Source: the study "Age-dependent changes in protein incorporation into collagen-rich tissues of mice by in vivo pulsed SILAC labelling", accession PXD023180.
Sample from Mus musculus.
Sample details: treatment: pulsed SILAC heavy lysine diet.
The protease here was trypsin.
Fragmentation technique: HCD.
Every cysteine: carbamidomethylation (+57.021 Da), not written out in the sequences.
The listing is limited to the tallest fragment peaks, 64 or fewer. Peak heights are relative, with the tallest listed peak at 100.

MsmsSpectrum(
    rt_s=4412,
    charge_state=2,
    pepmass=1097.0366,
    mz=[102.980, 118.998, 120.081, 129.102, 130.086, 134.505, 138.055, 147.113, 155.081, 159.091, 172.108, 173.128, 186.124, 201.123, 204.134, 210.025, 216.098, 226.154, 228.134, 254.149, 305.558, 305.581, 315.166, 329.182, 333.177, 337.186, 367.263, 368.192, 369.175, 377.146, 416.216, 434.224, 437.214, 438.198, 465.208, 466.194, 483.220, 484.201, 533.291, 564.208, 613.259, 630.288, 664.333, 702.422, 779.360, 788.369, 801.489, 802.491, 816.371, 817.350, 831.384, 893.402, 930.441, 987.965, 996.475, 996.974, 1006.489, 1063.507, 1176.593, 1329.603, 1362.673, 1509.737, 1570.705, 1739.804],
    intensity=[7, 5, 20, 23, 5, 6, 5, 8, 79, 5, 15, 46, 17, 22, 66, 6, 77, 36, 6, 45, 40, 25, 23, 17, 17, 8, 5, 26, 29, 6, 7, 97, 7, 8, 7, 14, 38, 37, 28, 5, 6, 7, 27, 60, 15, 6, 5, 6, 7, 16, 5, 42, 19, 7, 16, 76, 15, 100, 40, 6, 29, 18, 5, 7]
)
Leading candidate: SLPGVN[+0.9840]DFWLGINDMVTEGK (likely); SLPGVNDFWLGINDMVTEGK via the M+1 peak (unlikely)
Protein match: C-type lectin domain family 3 member A (Clec3a, Q9EPW4); Protein positions: 121-140; Organism: Mus musculus
Peak annotations for the first candidate:
147.113 y1
204.134 y2
333.177 y3
434.224 y4
533.291 y5
664.333 y6
779.360 y7
893.402 y8
1006.489 y9
1063.507 y10
1176.593 y11
1362.673 y12
1509.737 y13
1739.804 y15
996.974 y18 2+
201.123 b2
831.384 b8
129.102 y1-H2O
130.086 y1-NH3
186.124 y2-H2O
315.166 y3-H2O
416.216 y4-H2O
987.965 y18-H2O 2+
337.186 b4-H2O
173.128 a2
155.081 internal PG
228.134 internal IN
254.149 internal PGV
369.175 internal PGVN[+0.9840]
484.201 internal PGVN[+0.9840]D
564.208 internal N[+0.9840]DFW
120.081 F immonium
159.091 W immonium